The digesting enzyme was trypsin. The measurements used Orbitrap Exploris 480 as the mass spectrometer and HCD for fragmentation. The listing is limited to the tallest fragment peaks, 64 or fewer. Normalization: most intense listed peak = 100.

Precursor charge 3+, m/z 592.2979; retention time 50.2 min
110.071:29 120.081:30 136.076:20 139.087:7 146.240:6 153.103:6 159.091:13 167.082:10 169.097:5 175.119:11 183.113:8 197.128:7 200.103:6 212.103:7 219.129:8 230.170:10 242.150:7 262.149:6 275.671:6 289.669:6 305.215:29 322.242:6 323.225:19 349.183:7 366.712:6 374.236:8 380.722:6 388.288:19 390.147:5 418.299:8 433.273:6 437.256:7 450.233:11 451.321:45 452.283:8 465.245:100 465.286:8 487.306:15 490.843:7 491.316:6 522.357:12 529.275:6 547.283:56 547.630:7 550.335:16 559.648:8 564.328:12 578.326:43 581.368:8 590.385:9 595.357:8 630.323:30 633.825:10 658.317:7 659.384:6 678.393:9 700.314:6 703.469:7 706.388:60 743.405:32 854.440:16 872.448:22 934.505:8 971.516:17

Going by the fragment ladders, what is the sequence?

The precursor, m/z 592.2979 with charge state 3+, has neutral mass 1773.872 Da.

y-ion series, C-terminus onward, starting at 19.018 (water plus a proton):
y1 175.119: +156.101 = R
y2 262.149: +87.030 = S
y3 349.183: +87.034 = S
y4 450.233: +101.050 = T
y5 547.283: +97.050 = P
End of the y ladder to MH+: 1227.60 = a gap of unknown composition

b ions: N-terminus first, starting mass one proton (1.007):
b1 465.245: +464.238 = C(+57.02) with the terminal +304.21
b2 578.326: +113.081 = L/I
b3 706.388: +128.062 = Q
b5 934.505: +228.117 = possibly D + L/I, or E + V (order not shown)

b 934.505 plus y 547.283 differs from the neutral mass plus two protons by 294.10 = possibly F + M(+15.99), or M + Y (order not shown)

What the steps support is [+304.2071]-C[+57.0215]LQ<228.117><294.10>PTSSR; they leave the rest open. Each L may be isoleucine.

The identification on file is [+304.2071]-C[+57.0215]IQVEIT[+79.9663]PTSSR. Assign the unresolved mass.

Gap 228.117 -> VE (228.111)
Gap 294.10 -> IT[+79.9663] (294.098)
The peptide's calculated mass is 1773.866 Da.

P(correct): 99%
Marked peaks: 175.12 y1, 242.15 int. IQ, 262.15 y2, 305.22 whole tag, 349.18 y3, 437.26 a1, 450.23 y4, 465.25 b1, 529.28 y5-H2O, 547.28 y5, 550.34 a2, 578.33 b2, 630.32 y6-H3PO4, 678.39 a3, 706.39 b3, 743.41 y7-H3PO4, 872.45 y8-H3PO4, 934.51 b5, 971.52 y9-H3PO4